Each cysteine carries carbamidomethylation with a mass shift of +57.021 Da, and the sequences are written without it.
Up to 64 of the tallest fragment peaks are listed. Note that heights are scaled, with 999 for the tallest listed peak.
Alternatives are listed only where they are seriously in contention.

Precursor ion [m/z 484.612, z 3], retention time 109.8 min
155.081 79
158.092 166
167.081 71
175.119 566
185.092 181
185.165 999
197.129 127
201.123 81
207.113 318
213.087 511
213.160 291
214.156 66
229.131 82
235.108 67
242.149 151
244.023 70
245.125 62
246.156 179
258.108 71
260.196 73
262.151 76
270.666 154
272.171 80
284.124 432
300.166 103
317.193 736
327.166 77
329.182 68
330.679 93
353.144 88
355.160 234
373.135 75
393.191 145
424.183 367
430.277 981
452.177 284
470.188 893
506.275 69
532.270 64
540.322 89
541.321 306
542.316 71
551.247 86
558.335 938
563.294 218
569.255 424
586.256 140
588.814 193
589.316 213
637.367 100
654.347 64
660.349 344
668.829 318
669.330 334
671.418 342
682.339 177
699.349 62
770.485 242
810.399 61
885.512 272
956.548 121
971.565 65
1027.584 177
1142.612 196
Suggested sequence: LVPDAADVLQIAAR (confidence 99%)
Elemental formula: C64H110N18O20
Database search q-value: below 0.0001
Protein: Glutamyl-tRNA synthetase (SPOA0324, Q5LKQ7)
Peaks accounted for:
155.081 79 none
158.092 166 y1-NH3
167.081 71 none
175.119 566 y1
185.092 181 int(PD-CO)
185.165 999 a2
197.129 127 int(VP)
201.123 81 none
207.113 318 none
213.087 511 int(PD)
213.160 291 b2
214.156 66 int(LQ-CO)
229.131 82 y2-NH3
235.108 67 none
242.149 151 int(LQ)
244.023 70 none
245.125 62 none
246.156 179 y2
258.108 71 int(DAA)
260.196 73 none
262.151 76 none
270.666 154 none
272.171 80 none
284.124 432 int(PDA)
300.166 103 y3-NH3
317.193 736 y3
327.166 77 none
329.182 68 none
330.679 93 none
353.144 88 none
355.160 234 int(PDAA)
373.135 75 int(DAAD)
393.191 145 none
424.183 367 none
430.277 981 y4
452.177 284 none
470.188 893 int(PDAAD)
506.275 69 none
532.270 64 none
540.322 89 none
541.321 306 none
542.316 71 none
551.247 86 none
558.335 938 y5
563.294 218 y11-NH3++
569.255 424 int(PDAADV)
586.256 140 none
588.814 193 none
589.316 213 none
637.367 100 none
654.347 64 a7
660.349 344 none
668.829 318 none
669.330 334 none
671.418 342 y6
682.339 177 b7
699.349 62 none
770.485 242 y7
810.399 61 none
885.512 272 y8
956.548 121 y9
971.565 65 none
1027.584 177 y10
1142.612 196 y11

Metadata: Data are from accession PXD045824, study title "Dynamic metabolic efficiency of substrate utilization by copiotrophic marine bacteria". Species in the dataset: Alteromonas macleodii and Ruegeria pomeroyi DSS-3. Experimental condition: strain: DSS-3; material: cells; medium: acetate. Digest: trypsin. The instrument was Orbitrap Fusion.